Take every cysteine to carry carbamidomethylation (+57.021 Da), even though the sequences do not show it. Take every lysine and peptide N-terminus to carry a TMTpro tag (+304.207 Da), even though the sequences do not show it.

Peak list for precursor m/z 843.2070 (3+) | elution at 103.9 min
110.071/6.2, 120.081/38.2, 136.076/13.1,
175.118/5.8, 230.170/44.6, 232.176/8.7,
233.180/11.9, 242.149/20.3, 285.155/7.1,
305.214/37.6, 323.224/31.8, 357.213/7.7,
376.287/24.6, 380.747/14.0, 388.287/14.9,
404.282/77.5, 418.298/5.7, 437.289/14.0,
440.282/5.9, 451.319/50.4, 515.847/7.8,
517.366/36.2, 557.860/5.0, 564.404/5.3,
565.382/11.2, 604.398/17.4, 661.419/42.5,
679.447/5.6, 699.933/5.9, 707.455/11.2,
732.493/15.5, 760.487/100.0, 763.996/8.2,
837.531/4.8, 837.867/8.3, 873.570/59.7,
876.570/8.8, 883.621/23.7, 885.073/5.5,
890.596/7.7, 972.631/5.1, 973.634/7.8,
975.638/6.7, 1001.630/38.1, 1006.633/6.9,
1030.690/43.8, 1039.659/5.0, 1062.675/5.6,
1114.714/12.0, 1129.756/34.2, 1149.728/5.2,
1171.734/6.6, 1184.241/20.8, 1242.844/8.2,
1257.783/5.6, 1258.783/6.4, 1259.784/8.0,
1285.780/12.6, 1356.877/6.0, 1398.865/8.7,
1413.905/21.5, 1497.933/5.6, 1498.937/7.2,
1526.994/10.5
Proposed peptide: VISGVLQLGNIVFKK
Confidence in the match: confident, 99%
Monoisotopic mass: 2526.6083 Da
Precursor error: -3.6 ppm
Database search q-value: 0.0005
From protein: Myosin-9 (MYH9, P35579)
Position in protein: 342-356
Protein's organism: Homo sapiens
Precursor neutral mass: 2526.599 Da
Order not shown by the fragments: none
Ions assigned:
760.487	b5
404.282	b1
873.570	b6
451.319	y1
1030.690	y3
661.419	b4
120.081	immonium F
1001.630	b7
305.214	tag ion
517.366	b2
1129.756	y4
376.287	a1
883.621	y2
1413.905	y7
242.149	LQ internal
604.398	b3
732.493	a5
1285.780	b10
1114.714	b8
565.382	y4 2+
707.455	y7 2+
1526.994	y8
1398.865	b11
837.867	precursor-NH3 3+ 13C
1242.844	y5
763.996	y8 2+
1259.784	a10 13C2
973.634	a7
515.847	y3 2+
357.213	ISGV internal
1498.937	b12 13C
285.155	LGN internal
1171.734	b9
1258.783	a10 13C
1356.877	y6
1257.783	a10
1062.675	y14 2+
1497.933	b12
679.447	VFK internal
837.531	precursor-NH3 3+

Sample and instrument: The origin of the sample is Homo sapiens. The protein sample was treated with trypsin for digestion. The fragmentation method was HCD, and the measurements were made on Orbitrap Exploris 480.